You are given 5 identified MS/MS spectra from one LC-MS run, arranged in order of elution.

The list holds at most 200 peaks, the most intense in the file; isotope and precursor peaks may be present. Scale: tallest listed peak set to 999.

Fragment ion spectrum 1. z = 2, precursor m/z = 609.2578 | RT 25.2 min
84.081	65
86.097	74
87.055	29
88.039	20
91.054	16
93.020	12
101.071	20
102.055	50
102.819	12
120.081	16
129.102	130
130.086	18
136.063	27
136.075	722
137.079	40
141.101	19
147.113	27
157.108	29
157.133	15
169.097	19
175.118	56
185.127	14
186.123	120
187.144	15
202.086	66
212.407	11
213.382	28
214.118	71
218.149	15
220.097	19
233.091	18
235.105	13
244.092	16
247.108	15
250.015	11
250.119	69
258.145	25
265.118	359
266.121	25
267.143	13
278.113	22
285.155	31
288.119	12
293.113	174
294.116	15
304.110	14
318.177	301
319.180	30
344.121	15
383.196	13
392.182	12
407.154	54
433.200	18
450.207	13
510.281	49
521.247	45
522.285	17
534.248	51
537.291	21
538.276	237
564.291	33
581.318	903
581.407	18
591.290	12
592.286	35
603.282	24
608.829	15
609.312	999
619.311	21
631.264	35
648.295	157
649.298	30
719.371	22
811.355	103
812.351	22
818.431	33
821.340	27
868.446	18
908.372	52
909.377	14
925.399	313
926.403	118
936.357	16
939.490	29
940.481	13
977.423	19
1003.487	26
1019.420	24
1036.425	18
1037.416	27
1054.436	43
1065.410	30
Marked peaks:
mz,ion
136.075,immonium Y
265.118,a2
925.399,y7
318.177,y2
293.113,b2
648.295,y5
926.403,y7 M+1
811.355,y6
250.119,int. NY-CO
175.118,y1
407.154,b3
908.372,y7-NH3
534.248,y4
102.055,immonium E
1054.436,y8
137.079,immonium Y M+1
631.264,y5-NH3
319.180,y2 M+1
649.298,y5 M+1
157.108,y1-H2O
87.055,immonium N
1037.416,y8-NH3
266.121,a2 M+1
812.351,y6 M+1
278.113,int. NY
88.039,immonium D
1036.425,y8-H2O
433.200,y3
244.092,int. EN
294.116,b2 M+1
909.377,y7-NH3 M+1
Top candidate: YENYNTDE[Methyl]R (prob. 0.90)
PTMs: methylation on E8; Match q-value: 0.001; Stretches of unproven order: none

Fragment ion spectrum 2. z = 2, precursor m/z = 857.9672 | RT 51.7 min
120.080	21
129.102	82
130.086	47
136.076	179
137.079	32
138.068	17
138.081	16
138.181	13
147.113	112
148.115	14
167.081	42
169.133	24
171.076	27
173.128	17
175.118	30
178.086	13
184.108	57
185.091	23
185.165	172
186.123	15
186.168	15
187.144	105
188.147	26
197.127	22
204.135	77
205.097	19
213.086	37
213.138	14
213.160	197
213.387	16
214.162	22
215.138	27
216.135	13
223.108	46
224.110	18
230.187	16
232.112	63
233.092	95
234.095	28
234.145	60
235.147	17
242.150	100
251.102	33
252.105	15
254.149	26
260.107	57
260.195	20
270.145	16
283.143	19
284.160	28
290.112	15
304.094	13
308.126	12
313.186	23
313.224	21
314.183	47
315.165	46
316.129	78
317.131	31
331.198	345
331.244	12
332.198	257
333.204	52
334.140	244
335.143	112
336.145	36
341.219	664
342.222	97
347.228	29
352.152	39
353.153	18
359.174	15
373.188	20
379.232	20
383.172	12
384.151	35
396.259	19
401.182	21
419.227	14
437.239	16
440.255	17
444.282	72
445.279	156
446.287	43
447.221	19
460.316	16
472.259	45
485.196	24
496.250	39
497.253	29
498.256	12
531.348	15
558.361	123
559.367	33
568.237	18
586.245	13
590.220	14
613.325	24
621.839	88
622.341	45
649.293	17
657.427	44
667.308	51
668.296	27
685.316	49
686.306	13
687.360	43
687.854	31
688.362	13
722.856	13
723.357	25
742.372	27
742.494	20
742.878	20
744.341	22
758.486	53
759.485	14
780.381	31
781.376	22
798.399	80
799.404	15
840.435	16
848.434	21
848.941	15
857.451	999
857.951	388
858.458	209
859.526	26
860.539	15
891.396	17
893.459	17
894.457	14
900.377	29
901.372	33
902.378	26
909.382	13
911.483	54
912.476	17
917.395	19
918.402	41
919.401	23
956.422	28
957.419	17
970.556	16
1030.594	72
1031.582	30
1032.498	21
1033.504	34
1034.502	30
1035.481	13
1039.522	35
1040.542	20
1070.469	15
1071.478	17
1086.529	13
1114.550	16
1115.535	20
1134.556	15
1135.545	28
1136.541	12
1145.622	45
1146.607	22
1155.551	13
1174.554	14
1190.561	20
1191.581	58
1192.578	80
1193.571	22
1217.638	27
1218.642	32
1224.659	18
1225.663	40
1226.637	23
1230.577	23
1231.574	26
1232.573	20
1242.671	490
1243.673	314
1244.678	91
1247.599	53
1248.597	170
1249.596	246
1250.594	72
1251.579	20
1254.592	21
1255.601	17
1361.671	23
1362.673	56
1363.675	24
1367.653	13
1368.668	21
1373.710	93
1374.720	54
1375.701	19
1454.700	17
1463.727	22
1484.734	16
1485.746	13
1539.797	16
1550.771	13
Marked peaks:
mz,ion
341.219,b3
1242.671,y12
1243.673,y12 M+1
213.160,b2
185.165,a2
445.279,y4
558.361,y5
147.113,y1
242.150,int. LQ
342.222,b3 M+1
1373.710,y13
1244.678,y12 M+2
621.839,y12²⁺
129.102,y1-H2O
204.135,y2
1030.594,y10
232.112,int. QM-CO
260.107,int. QM
1374.720,y13 M+1
667.308,b6-NH3
314.183,y3-H2O
130.086,y1-NH3
315.165,y3-NH3
472.259,b4
1145.622,y11
622.341,y12²⁺ M+1
657.427,y6
446.287,y4 M+1
687.360,y13²⁺
1225.663,y12-H2O M+1
213.086,int. PD
384.151,int. PDGN
559.367,y5 M+1
723.357,b7-H2O
485.196,int. PDGNT
613.325,y12-NH3²⁺
185.091,int. PD-CO
214.162,b2 M+1
313.224,a3
373.188,int. LQM
1224.659,y12-H2O
1484.734,y14-NH3
186.123,y2-H2O
186.168,a2 M+1
148.115,y1 M+1
1485.746,y14-NH3 M+1
586.245,int. PDGNTT
Top candidate: VLQMPDGNTTVIIQGK as its M+1 isotope (prob. 0.99)
PTMs: none; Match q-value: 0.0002; Stretches of unproven order: V1-L2, G7-T10, I13-Q14

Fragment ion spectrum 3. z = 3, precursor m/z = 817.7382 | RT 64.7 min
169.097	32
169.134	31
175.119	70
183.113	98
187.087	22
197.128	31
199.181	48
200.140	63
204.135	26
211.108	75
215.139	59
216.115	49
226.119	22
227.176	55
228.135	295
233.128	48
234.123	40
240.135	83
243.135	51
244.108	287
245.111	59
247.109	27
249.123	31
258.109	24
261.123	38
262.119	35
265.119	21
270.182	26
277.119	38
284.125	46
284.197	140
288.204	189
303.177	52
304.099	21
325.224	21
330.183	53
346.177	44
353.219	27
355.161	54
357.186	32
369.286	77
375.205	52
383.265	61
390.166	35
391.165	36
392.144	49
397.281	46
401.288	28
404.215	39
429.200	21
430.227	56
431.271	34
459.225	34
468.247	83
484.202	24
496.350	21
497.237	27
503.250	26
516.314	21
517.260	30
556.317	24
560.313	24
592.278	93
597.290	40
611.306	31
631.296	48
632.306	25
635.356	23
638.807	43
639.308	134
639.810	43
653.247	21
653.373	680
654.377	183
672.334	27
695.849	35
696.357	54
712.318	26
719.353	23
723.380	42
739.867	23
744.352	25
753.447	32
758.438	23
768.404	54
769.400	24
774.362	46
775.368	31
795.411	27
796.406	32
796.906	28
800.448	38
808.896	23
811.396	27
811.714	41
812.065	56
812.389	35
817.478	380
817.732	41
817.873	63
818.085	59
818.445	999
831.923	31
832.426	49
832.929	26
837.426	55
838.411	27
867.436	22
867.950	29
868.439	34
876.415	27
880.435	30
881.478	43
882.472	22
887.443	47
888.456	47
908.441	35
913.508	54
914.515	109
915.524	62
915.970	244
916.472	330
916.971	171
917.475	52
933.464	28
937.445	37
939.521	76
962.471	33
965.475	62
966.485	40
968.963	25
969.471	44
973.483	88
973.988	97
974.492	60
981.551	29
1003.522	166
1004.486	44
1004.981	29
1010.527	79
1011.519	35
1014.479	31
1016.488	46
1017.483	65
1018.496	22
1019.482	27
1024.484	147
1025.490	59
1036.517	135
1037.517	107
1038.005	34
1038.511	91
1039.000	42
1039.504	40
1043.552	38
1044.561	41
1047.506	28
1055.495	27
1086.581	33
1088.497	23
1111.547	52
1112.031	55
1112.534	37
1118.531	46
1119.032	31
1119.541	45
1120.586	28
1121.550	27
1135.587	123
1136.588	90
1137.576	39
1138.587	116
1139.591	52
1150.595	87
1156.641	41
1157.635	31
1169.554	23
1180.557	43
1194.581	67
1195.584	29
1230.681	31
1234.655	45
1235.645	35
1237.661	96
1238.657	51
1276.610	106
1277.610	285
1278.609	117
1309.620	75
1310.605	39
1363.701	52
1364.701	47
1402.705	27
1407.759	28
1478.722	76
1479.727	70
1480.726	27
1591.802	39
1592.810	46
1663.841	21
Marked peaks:
mz,ion
916.472,y16²⁺ M+1
228.135,b2
915.970,y16²⁺
916.971,y16²⁺ M+2
1036.517,y8
1135.587,y9
1037.517,y8 M+1
973.988,y17²⁺ M+1
1038.511,y18²⁺ M+1
1136.588,y9 M+1
973.483,y17²⁺
1478.722,y12
211.108,b2-NH3
1479.727,y12 M+1
200.140,a2
965.475,y7
974.492,y17²⁺ M+2
837.426,y6
375.205,b3
1363.701,y11
917.475,y16²⁺ M+3
1111.547,y19²⁺
832.426,y14²⁺ M+1
1364.701,y11 M+1
1592.810,y13 M+1
1234.655,y10
723.380,y5
966.485,y7 M+1
1591.802,y13
1038.005,y18²⁺
431.271,y3
796.406,y13²⁺
831.923,y14²⁺
796.906,y13²⁺ M+1
1480.726,y12 M+2
811.396,p-NH3³⁺
1019.482,y8-NH3
832.929,y14²⁺ M+2
560.313,y4
739.867,y12²⁺
867.436,y15²⁺
Top candidate: LNFEDPAALDEVVAQNYEQRK as its M+2 isotope (prob. 0.99)
PTMs: none; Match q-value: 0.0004; Stretches of unproven order: L1-N2, Q19-K21

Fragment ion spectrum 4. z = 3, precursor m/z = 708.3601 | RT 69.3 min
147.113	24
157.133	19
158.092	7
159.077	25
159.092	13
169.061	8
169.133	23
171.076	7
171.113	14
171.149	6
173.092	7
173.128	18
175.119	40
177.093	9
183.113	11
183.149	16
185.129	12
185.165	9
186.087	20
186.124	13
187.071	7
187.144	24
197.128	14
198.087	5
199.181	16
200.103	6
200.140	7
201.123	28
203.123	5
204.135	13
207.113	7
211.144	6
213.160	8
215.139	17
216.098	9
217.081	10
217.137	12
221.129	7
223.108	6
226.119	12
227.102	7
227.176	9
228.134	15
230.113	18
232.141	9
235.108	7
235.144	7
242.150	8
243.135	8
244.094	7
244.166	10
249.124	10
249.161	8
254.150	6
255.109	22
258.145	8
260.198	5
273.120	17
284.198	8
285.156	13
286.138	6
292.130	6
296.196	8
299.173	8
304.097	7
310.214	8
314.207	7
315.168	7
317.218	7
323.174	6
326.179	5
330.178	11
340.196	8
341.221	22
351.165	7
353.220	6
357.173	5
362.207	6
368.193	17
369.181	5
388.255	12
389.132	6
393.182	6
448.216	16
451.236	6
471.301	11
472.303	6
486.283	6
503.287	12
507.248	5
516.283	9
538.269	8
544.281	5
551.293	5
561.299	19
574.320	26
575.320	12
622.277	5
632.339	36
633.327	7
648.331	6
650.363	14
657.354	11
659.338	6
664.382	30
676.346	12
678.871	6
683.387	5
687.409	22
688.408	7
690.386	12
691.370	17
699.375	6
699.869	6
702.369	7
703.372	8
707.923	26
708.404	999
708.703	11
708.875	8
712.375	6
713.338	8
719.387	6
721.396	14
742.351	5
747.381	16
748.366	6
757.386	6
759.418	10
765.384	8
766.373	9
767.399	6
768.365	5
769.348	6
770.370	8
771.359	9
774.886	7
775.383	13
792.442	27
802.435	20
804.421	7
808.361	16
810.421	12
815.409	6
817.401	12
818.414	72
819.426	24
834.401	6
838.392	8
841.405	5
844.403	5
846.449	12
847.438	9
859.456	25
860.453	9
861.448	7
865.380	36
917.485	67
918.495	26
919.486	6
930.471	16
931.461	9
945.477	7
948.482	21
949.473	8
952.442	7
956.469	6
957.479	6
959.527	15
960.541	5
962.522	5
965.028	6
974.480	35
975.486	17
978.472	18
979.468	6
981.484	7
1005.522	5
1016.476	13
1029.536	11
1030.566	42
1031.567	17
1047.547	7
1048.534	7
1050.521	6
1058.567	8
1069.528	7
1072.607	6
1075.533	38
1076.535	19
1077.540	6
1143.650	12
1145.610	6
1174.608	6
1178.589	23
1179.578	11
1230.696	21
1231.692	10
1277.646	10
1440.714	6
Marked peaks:
mz,ion
1075.533,y11
974.480,y10
574.320,y6
859.456,y9
159.077,b2
147.113,y1
687.409,y7
948.482,b10
802.435,y8
1076.535,y11 M+1
230.113,b3
975.486,y10 M+1
930.471,b10-H2O
775.383,b16²⁺ M+1
204.135,y2
186.124,y2-H2O
503.287,y5
388.255,y4
575.320,y6 M+1
657.354,b7
1029.536,b11-H2O
860.453,y9 M+1
931.461,b10-NH3
766.373,b16-NH3²⁺
242.150,int. ALG
538.269,y11²⁺
804.421,b8
688.408,y7 M+1
774.886,b16²⁺
315.168,int. ADK
317.218,y3
1047.547,b11
1077.540,y11 M+2
956.469,y10-H2O
957.479,y10-H2O M+1
1174.608,y12
200.103,int. GAA
292.130,int. FGS
389.132,int. TN[Deamidated]GD
544.281,b6
Top candidate: TGAADKLFGSVTN[Deamidated]GDLADALGK as its M+1 isotope (prob. 0.90)
PTMs: deamidation on N13; Stretches of unproven order: T1-G2, A4-K6, G9-S10

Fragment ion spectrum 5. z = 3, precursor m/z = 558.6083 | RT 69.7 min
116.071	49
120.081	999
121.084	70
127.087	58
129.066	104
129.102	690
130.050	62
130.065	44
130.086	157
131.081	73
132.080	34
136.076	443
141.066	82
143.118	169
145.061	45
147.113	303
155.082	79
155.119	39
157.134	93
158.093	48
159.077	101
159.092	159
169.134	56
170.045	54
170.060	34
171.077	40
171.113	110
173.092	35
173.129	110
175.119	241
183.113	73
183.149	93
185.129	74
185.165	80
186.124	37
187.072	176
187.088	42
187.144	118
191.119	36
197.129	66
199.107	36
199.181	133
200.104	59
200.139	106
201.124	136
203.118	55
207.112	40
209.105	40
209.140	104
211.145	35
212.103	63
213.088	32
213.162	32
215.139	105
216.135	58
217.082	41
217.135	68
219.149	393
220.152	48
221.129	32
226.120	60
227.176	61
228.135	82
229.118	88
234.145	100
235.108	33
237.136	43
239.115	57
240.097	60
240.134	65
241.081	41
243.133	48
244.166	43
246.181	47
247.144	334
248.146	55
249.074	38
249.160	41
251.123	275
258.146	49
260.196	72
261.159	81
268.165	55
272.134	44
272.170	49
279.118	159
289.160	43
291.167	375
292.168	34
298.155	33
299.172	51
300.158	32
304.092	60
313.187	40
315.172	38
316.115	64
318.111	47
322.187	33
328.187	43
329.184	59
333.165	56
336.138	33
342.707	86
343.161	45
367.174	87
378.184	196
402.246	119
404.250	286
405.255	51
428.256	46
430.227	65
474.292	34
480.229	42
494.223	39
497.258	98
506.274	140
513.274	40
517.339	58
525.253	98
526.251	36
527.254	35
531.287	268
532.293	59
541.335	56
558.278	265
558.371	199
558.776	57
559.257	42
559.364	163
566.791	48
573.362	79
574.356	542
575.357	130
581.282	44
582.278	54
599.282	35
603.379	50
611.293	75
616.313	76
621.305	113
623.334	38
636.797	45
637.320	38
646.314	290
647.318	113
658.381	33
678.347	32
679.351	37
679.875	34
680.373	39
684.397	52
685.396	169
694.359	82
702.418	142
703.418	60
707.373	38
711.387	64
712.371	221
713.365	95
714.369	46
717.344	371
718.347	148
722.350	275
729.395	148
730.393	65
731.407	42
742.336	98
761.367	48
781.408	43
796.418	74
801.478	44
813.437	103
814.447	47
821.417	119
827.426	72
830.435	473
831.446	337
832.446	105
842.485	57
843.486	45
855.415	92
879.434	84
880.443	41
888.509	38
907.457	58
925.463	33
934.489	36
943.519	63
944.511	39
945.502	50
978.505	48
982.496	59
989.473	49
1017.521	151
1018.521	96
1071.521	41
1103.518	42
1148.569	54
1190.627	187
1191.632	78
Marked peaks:
mz,ion
120.081,immonium F
129.102,y1-H2O
574.356,y6
219.149,a2
291.167,y3
247.144,b2
147.113,y1
404.250,y4
558.278,p³⁺
378.184,b3
685.396,y7-H2O M+1
130.086,y1-NH3
1017.521,y10
702.418,y7
575.357,y6 M+1
234.145,y2
497.258,a4
525.253,b4
1018.521,y10 M+1
342.707,y7-H2O²⁺
121.084,immonium F M+1
240.134,int. LGS-H2O
316.115,int. GEE
703.418,y7 M+1
216.135,y2-H2O
517.339,y5
248.146,b2 M+1
1148.569,y11
684.397,y7-H2O
405.255,y4 M+1
299.172,int. QGL
258.146,int. LGS
220.152,a2 M+1
318.111,int. MGE
526.251,b4 M+1
292.168,y3 M+1
336.138,int. FMG
Top candidate: FVMFMGEEQGLLGSK as its M+1 isotope (prob. 0.99)
PTMs: none; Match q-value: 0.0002; Stretches of unproven order: F1-V2, G6-E8

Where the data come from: Organism of origin: Maribacter sp. MAR_2009_72. Conditions of this sample: strain: MAR_2009_72 (DSM 29384); material: cells; medium: HaHa_100V with 0.3 g/L casamino acids; treatment: galactose; dose: 2 g/L; time: harvest at OD600 0.25. Digestion was done with trypsin. How were the spectra acquired? On Q Exactive HF, using HCD.